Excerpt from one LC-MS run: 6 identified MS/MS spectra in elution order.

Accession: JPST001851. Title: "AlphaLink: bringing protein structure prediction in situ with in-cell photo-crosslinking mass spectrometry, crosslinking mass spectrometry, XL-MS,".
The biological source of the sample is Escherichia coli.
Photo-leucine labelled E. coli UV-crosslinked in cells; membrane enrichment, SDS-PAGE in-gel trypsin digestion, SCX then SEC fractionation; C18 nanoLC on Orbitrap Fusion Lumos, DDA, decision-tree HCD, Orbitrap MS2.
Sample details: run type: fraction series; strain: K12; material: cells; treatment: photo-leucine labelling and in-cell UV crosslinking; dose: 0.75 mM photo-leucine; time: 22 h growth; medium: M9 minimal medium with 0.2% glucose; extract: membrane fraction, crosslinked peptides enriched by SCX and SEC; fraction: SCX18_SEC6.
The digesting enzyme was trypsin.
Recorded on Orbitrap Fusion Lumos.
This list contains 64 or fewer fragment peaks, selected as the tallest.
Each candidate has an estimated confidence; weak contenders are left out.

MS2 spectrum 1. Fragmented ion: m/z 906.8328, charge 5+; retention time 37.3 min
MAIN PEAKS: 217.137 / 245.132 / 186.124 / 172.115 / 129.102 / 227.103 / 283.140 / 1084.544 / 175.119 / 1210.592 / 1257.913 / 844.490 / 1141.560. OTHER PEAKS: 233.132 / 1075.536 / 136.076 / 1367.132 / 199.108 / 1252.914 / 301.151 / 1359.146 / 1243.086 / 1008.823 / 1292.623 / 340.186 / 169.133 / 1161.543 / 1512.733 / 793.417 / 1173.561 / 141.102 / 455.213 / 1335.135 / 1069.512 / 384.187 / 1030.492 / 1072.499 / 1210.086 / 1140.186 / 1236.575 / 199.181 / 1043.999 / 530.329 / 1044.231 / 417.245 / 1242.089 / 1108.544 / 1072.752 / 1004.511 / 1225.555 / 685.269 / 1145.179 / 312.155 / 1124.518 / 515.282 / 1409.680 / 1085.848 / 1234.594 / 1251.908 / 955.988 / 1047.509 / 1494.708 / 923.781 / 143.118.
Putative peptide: MILTDGKPEIDDDTGLVSYHDQQGNAMQINRDDVSQIIER (90%)
Protein: Uncharacterized lipoprotein YgdR (ygdR, P65296)
Residues whose order the peaks leave open: M1-I2, L3-K7, E9-V17, S18-M27, Q28-D33, V34-Q36
Matched peaks: [(136.076, "Y immonium"), (175.119, "y1"), (217.137, "a2"), (245.132, "b2"), (301.151, "internal-DGK"), (340.186, "internal-PEI"), (417.245, "y3"), (455.213, "internal-PEID"), (530.329, "y4"), (685.269, "internal-PEIDDD"), (793.417, "y13++"), (844.490, "y7"), (1225.555, "y32+++"), (1257.913, "y33+++"), (1359.146, "y23++"), (1409.680, "b38+++")]

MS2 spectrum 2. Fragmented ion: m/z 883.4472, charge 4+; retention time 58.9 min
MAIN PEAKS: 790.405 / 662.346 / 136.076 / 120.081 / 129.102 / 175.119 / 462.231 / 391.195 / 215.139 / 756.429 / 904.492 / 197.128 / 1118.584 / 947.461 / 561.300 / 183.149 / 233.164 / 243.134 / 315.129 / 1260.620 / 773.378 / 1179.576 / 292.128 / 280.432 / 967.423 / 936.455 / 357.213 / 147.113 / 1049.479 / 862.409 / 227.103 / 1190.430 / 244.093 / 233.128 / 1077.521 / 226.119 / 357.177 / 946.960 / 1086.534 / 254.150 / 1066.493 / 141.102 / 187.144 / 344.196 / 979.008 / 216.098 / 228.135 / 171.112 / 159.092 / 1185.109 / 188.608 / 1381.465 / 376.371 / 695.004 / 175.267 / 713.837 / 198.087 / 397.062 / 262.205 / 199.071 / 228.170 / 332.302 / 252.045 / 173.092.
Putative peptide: ANELTWHDVLAEEKQQPYFLNTLQTVASER (90%)
Protein: Uracil-DNA glycosylase (ung, Q8X444)
Residues whose order the peaks leave open: A1-E3, L4-D8, A11-Q16, P17-L20, N21-L23, S28-E29
Matched peaks: [(120.081, "F immonium"), (136.076, "Y immonium"), (159.092, "W immonium"), (171.112, "internal-VA"), (175.119, "y1"), (187.144, "internal-LT-CO"), (197.128, "internal-LT-H2O"), (198.087, "internal-NT-H2O"), (215.139, "internal-LT"), (216.098, "internal-NT"), (226.119, "internal-QP"), (228.135, "internal-LN"), (243.134, "internal-EL"), (244.093, "internal-NE"), (315.129, "b3"), (357.177, "internal-NEL"), (391.195, "y3"), (462.231, "y4"), (561.300, "y5"), (662.346, "y6"), (773.378, "y7-NH3"), (790.405, "y7"), (946.960, "b16++"), (947.461, "b16++ M+1"), (967.423, "b8"), (1049.479, "b9-NH3"), (1066.493, "b9"), (1118.584, "y10"), (1179.576, "b10")]

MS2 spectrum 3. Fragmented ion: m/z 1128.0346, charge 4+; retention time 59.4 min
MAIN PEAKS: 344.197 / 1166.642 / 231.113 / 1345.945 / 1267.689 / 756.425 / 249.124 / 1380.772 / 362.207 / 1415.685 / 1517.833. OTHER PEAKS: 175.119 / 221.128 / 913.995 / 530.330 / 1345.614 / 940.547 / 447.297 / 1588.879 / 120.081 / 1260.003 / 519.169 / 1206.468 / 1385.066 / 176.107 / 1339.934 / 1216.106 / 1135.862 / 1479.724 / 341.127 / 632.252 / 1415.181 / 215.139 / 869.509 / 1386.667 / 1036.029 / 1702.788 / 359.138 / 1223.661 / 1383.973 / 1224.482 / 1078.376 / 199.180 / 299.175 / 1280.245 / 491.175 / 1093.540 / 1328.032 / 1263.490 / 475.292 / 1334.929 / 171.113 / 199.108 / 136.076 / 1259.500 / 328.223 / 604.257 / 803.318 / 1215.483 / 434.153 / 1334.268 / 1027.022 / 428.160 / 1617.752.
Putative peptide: FTLLPTC[+57.0215]C[+57.0215]LGNC[+57.0215]DKGPNMMIDEDTHAHLTPEAIPELLER (90%)
Protein: NADH-quinone oxidoreductase subunit E (nuoE, P0AFD1)
Residues whose order the peaks leave open: F1-T2, P5-K14, P16-I20, E22-D23, T24-H25, P30-E31, P34-E35, L36-E38
Matched peaks: [(120.081, "F immonium"), (171.113, "internal-LG"), (175.119, "y1"), (199.108, "internal-PT"), (215.139, "internal-TL"), (221.128, "a2"), (231.113, "b2-H2O"), (249.124, "b2"), (328.223, "internal-TLL"), (341.127, "internal-PTC[+57.0215]-H2O"), (344.197, "b3-H2O"), (359.138, "internal-PTC[+57.0215]"), (362.207, "b3"), (434.153, "internal-C[+57.0215]C[+57.0215]L"), (447.297, "a4"), (475.292, "b4"), (491.175, "internal-C[+57.0215]C[+57.0215]LG"), (519.169, "internal-PTC[+57.0215]C[+57.0215]"), (530.330, "y4"), (632.252, "internal-PTC[+57.0215]C[+57.0215]L"), (756.425, "y6"), (869.509, "y7"), (913.995, "y16++"), (940.547, "y8"), (1027.022, "y18-H2O++"), (1036.029, "y18++"), (1093.540, "y19++"), (1166.642, "y10"), (1267.689, "y11"), (1345.614, "y35+++"), (1345.945, "y35+++ M+1"), (1380.772, "y12"), (1386.667, "y24++"), (1415.181, "y25++"), (1415.685, "y25++ M+1"), (1517.833, "y13"), (1588.879, "y14")]

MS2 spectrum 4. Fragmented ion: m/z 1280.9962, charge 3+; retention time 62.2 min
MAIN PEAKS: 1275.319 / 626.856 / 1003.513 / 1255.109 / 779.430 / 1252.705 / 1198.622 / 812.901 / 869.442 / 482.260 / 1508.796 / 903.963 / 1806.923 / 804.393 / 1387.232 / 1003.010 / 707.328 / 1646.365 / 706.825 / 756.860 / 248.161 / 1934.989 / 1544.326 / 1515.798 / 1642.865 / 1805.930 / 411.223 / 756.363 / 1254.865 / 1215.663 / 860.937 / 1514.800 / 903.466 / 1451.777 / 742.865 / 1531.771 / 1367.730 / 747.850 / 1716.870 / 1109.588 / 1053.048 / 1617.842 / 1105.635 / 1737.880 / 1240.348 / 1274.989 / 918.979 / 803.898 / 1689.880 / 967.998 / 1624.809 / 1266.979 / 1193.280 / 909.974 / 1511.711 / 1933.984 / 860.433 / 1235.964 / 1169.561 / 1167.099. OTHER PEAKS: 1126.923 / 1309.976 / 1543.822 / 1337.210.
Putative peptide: FTNTSGFANKTQDVLLVAQYQFDFGLRPSIAYTK (99%)
Protein: Outer membrane porin F (ompF, P02931)
Residues whose order the peaks leave open: F1-F7, A8-K10, Q12-D13, G25-R27, P28-I30, T33-K34
Matched peaks: [(248.161, "y2"), (411.223, "y3"), (482.260, "y4"), (626.856, "y11++"), (706.825, "b13++"), (707.328, "b13++ M+1"), (747.850, "b14-NH3++"), (756.363, "b14++"), (756.860, "b14++ M+1"), (779.430, "y7"), (803.898, "b15-H2O++"), (804.393, "b15-NH3++"), (812.901, "b15++"), (860.433, "b16-H2O++"), (860.937, "b16-NH3++"), (869.442, "b16++"), (903.466, "y15++"), (903.963, "y15++ M+1"), (909.974, "b17-H2O++"), (918.979, "b17++"), (1003.010, "y17++"), (1003.513, "y17++ M+1"), (1105.635, "y10"), (1169.561, "b11"), (1252.705, "y11"), (1274.989, "p-H2O+++"), (1275.319, "p-NH3+++"), (1367.730, "y12"), (1387.232, "y24++"), (1511.711, "b14"), (1514.800, "y13"), (1515.798, "y13 M+1"), (1531.771, "b27++"), (1543.822, "y27++"), (1544.326, "y27++ M+1"), (1624.809, "b15"), (1642.865, "y14"), (1737.880, "b16"), (1805.930, "y15"), (1806.923, "y15 M+1"), (1933.984, "y16"), (1934.989, "y16 M+1")]

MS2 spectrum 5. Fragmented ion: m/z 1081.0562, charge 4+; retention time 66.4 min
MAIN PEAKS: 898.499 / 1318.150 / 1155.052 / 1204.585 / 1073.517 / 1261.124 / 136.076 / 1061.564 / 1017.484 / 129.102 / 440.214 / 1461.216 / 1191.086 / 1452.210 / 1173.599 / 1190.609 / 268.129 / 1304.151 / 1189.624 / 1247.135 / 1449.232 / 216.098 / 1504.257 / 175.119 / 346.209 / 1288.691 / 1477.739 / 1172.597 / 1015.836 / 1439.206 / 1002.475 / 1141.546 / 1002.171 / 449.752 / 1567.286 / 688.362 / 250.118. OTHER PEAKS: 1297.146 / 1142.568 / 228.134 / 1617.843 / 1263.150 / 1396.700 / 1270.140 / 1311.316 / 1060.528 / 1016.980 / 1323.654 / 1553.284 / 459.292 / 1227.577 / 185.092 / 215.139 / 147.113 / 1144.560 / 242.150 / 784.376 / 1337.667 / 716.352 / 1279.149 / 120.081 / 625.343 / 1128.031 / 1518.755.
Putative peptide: WAFNREEVMLTC[+57.0215]RPGNALYVINPSTLVQYPLNDIAQK (90%)
Protein: Uncharacterized protein YebY (yebY, P64506)
Residues whose order the peaks leave open: W1-A17, P23-L26, P30-L31, N32-D33, A35-Q36
Matched peaks: [(120.081, "F immonium"), (129.102, "y1-H2O"), (136.076, "Y immonium"), (147.113, "y1"), (185.092, "internal-PS"), (215.139, "internal-LT"), (228.134, "internal-IN"), (346.209, "y3"), (440.214, "internal-PLND"), (449.752, "y8++"), (459.292, "y4"), (688.362, "y6"), (898.499, "y8"), (1016.980, "b17++"), (1061.564, "y9"), (1073.517, "b18++"), (1155.052, "b19++"), (1172.597, "y10-NH3"), (1173.599, "y10-NH3 M+1"), (1189.624, "y10"), (1204.585, "b20++"), (1261.124, "b21++"), (1288.691, "y11"), (1318.150, "b22++"), (1452.210, "b25-NH3++")]

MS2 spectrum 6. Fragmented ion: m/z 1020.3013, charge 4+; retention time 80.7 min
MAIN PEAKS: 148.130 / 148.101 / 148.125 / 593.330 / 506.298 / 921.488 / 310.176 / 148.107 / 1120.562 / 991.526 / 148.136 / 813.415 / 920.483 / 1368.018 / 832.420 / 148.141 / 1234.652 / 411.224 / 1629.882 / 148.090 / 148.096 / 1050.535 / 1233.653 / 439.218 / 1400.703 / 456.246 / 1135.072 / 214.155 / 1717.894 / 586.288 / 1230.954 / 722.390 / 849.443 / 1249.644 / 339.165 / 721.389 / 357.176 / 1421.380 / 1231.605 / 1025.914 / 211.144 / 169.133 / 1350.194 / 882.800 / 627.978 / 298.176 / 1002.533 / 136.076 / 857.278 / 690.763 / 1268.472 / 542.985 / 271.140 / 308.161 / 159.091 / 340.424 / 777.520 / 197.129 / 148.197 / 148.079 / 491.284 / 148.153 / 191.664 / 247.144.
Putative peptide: QLDVFLDPNDPKVIEQAIKDGIPLSVIEAAQQSPVYK (90%)
Protein: Respiratory nitrate reductase 1 beta chain (narH, P11349)
Residues whose order the peaks leave open: Q1-D3, F5-I22, P23-V26, P34-V35, Y36-K37
Matched peaks: [(136.076, "Y immonium"), (214.155, "a2"), (271.140, "internal-AAQ"), (298.176, "internal-PLS"), (310.176, "y2"), (339.165, "b3-H2O"), (357.176, "b3"), (439.218, "b4-NH3"), (456.246, "b4"), (506.298, "y4"), (586.288, "b5-NH3"), (593.330, "y5"), (721.389, "y6"), (813.415, "b7-H2O"), (832.420, "y7-NH3"), (849.443, "y7"), (920.483, "y8"), (991.526, "y9"), (1120.562, "y10"), (1233.653, "y11"), (1234.652, "y11 M+1"), (1629.882, "y15")]